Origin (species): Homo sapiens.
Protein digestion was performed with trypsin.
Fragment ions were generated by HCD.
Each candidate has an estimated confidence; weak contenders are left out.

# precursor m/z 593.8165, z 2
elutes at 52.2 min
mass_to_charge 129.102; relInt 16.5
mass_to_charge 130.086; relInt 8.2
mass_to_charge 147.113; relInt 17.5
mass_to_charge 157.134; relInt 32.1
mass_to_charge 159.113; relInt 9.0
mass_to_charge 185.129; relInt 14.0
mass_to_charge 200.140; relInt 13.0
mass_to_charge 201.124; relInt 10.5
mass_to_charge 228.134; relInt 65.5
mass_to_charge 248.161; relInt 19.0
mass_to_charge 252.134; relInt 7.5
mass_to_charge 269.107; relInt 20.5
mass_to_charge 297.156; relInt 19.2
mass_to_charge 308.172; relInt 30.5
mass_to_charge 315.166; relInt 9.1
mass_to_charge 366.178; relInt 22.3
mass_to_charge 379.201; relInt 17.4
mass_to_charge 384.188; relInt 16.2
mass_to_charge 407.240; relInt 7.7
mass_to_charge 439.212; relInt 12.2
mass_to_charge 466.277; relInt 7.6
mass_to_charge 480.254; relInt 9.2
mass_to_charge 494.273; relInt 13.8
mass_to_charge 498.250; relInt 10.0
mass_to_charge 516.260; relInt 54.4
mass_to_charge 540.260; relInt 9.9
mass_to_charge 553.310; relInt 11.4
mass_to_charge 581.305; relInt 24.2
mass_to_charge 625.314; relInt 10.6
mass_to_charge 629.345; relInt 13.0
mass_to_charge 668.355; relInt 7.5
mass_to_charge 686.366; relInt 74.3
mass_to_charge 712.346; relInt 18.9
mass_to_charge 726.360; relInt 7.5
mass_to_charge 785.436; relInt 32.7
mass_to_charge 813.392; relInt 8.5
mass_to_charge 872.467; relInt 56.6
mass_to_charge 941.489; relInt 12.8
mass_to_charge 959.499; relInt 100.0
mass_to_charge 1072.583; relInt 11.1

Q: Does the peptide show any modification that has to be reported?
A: Yes, this peptide carries carbamylation on the N-terminus.

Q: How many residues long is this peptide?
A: Its length is 11 residues.

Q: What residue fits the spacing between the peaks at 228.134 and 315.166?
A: The difference is 87.032, which corresponds to serine (S), residue mass 87.032.

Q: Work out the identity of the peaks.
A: 147.113 (y1) | 248.161 (y2) | 379.201 (y3) | 516.260 (y4) | 629.345 (y5) | 686.366 (y6) | 785.436 (y7) | 872.467 (y8) | 959.499 (y9) | 480.254 (y9^2) | 1072.583 (y10) | 228.134 (b2) | 315.166 (b3) | 129.102 (y1-H2O) | 130.086 (y1-NH3) | 498.250 (y4-H2O) | 668.355 (y6-H2O) | 941.489 (y9-H2O) | 297.156 (b3-H2O) | 384.188 (b4-H2O) | 200.140 (a2) | 201.124 (int LS) | 269.107 (int HM) | 308.172 (int GLH) | 407.240 (int VGLH) | 439.212 (int GLHM)

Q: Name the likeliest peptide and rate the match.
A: (+43.01)-ALSSVGLHMTK
ID confidence: confident, 99%
Next best: -

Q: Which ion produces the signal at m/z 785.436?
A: m/z 785.436 is due to y7, that is, the last 7 residues (VGLHMTK), charge 1+.

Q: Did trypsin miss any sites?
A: Zero.